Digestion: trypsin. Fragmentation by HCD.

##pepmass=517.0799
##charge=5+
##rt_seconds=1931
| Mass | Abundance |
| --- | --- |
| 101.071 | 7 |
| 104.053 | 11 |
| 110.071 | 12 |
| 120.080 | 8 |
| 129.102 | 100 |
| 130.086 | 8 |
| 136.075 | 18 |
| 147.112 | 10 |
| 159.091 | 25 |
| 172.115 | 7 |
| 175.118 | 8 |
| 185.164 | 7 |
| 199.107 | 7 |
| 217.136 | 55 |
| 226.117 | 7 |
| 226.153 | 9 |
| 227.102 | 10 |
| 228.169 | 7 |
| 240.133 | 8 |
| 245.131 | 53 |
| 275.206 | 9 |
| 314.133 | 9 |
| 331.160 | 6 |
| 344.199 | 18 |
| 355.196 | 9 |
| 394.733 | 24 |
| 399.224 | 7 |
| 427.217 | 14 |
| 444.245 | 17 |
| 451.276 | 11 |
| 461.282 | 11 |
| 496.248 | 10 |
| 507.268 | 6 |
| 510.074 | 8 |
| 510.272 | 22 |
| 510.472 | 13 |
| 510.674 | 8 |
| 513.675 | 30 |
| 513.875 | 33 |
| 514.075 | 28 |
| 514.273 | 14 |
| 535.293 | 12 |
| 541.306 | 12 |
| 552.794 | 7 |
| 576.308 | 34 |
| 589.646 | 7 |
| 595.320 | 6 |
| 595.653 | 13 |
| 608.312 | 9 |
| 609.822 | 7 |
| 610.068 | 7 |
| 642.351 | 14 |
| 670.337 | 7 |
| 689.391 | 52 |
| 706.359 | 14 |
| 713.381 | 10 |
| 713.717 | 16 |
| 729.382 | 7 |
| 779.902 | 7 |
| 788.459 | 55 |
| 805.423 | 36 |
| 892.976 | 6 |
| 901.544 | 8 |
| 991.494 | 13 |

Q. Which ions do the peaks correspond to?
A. 147.11 y1, 275.21 y2, 642.35 y5, 805.42 y6, 991.49 y7, 496.25 y7²⁺, 552.79 y8²⁺, 729.38 y11²⁺, 779.90 y12²⁺, 595.32 y14³⁺, 713.38 y17³⁺, 331.16 b3, 444.25 b4, 670.34 b6, 129.10 y1-H2O, 130.09 y1-NH3, 608.31 y9-NH3²⁺, 199.11 b2-NH3, 314.13 b3-NH3, 427.22 b4-NH3, 513.68 prec-NH3⁵⁺, 355.20 PEK internal, 101.07 imm. Q, 110.07 imm. H, 136.08 imm. Y, 159.09 imm. W, 513.88 prec-NH3⁵⁺ M+1, 514.08 prec-NH3⁵⁺ M+2, 514.27 prec-NH3⁵⁺ M+3, 595.65 y14³⁺ M+1, 713.72 y17³⁺ M+1

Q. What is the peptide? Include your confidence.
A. KSDIPEKPKTPQQLWYTHEKK
Confidence: 0.99
Runners-up: n/a

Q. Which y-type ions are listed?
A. y1, y2, y5, y6, y7, y8, y11, y12, y14 and y17.

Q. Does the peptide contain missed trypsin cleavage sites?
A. 3 missed, following K1, K9 and K20.

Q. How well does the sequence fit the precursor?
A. The calculated m/z equals 517.0813; accordingly, the error equals -2.7 ppm.

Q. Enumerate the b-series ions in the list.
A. b3, b4 and b6.